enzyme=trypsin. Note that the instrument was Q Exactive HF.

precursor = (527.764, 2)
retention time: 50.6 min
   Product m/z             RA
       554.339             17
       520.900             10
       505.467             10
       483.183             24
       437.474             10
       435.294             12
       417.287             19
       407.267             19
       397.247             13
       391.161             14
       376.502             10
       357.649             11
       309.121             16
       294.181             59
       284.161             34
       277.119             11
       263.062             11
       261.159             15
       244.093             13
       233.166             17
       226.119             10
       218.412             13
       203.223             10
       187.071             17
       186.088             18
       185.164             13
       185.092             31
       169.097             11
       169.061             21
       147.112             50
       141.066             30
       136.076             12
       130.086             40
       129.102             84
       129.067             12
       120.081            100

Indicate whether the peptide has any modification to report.
No, none.

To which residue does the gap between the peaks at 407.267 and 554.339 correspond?
Gap 147.072: phenylalanine (F), residue mass 147.068.

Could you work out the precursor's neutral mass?
Neutral mass: 1053.513 Da; formula: (m/z − 1.00728) × 2.

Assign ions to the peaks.
120.081  imm(F)
129.102  y1-H2O
294.181  y2
147.112  y1
130.086  y1-NH3
483.183  b5-H2O
169.061  b2-H2O
407.267  y3
186.088  AN internal
554.339  y4
233.166  FL-CO internal
187.071  b2
261.159  FL internal
391.161  NEF internal
244.093  NE internal
129.067  GA internal
277.119  EF internal

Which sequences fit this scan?
1) EGANEFLFK (0.85)
2) EGANEFIFK (0.15)
These differ only by I and L, which have the same mass.

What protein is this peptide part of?
PH domain-containing protein (ALT_5690, A0AAN4PKD5, Aspergillus lentulus), residues 166 to 174; it is shared, with other genes numbering 2.

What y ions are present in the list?
y1, y2, y3 and y4.

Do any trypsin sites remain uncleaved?
No missed sites.